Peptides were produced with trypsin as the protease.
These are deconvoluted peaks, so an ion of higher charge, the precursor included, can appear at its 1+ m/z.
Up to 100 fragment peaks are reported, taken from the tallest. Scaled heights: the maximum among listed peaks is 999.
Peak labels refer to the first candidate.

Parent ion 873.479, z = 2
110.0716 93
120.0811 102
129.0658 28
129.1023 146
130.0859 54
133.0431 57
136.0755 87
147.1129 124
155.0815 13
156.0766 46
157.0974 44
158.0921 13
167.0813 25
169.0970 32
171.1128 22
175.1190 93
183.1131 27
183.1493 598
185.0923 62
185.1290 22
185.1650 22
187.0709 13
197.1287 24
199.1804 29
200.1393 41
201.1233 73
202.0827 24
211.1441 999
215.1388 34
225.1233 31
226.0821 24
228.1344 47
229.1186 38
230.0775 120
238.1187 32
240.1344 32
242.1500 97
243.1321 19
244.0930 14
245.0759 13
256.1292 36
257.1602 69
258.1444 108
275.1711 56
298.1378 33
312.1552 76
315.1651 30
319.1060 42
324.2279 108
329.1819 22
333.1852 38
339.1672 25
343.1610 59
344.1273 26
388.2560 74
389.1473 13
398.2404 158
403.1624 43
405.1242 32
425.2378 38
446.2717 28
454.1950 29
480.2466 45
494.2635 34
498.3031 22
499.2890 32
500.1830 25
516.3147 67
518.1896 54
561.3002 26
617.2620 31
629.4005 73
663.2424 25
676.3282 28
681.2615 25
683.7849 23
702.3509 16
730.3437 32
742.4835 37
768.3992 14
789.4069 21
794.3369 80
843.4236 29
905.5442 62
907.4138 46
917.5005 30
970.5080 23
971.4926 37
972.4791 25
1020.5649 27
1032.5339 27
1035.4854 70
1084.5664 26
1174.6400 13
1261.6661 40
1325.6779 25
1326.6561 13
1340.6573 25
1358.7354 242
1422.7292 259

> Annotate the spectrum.
147.11,y1
275.17,y2
388.26,y3
516.31,y4
629.40,y5
742.48,y6
905.54,y7
1020.56,y8
1325.68,y11
1422.73,y12
211.14,b2
324.23,b3
129.10,y1-18
130.09,y1-17
257.16,y2-18
258.14,y2-17
498.30,y4-18
499.29,y4-17
1174.64,y10-64
1358.74,y12-64
183.15,a2
157.10,PS-28 internal
167.08,PS-18 internal
185.09,PS internal
238.12,PSA-18 internal
242.15,LQ internal
256.13,PSA internal
403.16,PSAM(ox) internal
518.19,PSAM(ox)D internal
136.08,imm Y

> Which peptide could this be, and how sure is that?
PLLPSAM(ox)DYLLQIQK, confident, 99%

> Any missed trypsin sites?
Missed sites: 0.

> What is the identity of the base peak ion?
You are looking at b2 at m/z 211.1441, which corresponds to the first 2 residues (PL), charge 1+.

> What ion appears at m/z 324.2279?
mz=324.2279; ion=b3; description=the first 3 residues (PLL), charge 1+

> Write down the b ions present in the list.
b2 and b3.